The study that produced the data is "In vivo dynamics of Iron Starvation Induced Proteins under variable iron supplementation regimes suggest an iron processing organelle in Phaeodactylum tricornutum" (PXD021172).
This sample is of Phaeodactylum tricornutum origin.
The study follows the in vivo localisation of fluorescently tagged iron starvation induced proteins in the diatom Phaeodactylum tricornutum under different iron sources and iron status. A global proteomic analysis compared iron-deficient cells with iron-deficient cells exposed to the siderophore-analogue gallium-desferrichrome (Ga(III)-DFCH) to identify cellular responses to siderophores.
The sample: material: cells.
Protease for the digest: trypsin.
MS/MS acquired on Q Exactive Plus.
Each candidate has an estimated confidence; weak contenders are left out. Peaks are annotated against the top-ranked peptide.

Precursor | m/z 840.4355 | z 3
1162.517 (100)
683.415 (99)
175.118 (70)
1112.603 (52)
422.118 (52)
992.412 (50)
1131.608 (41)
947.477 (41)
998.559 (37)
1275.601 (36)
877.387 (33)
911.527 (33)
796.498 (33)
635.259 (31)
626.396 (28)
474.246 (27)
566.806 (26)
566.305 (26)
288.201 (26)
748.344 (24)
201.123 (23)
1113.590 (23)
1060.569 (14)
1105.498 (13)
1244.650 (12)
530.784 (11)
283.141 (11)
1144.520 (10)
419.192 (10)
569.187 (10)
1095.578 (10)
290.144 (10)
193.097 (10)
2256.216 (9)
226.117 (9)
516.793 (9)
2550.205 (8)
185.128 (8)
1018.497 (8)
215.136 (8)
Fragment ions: {"175.118": "y1", "290.144": "y2", "419.192": "y3", "635.259": "y5", "748.344": "y6", "877.387": "y7", "992.412": "y8", "1105.498": "y9", "1162.517": "y10", "1275.601": "y11", "947.477": "b7", "474.246": "b7^2+", "1060.569": "b8", "530.784": "b8^2+", "1131.608": "b9", "566.305": "b9^2+", "1144.520": "y10-H2O", "1113.590": "b9-H2O", "193.097": "a1", "185.128": "internal-IA", "201.123": "internal-LS", "566.806": "b9^2+ iso1"}
First choice: [Carbamidomethyl]-YKELQDIIAILGIDELSEEDR
P(correct): 0.30
Close rivals: YKE[Carbamidomethyl]LQDIIAILGIDELSEEDR - 0.15; YKELQD[Carbamidomethyl]IIAILGIDELSEEDR - 0.15; YK[Carbamidomethyl]ELQDIIAILGIDELSEEDR - 0.05; another sequence or form - 0.35
The fragments leave the site open.
Observed mass: 2518.285 Da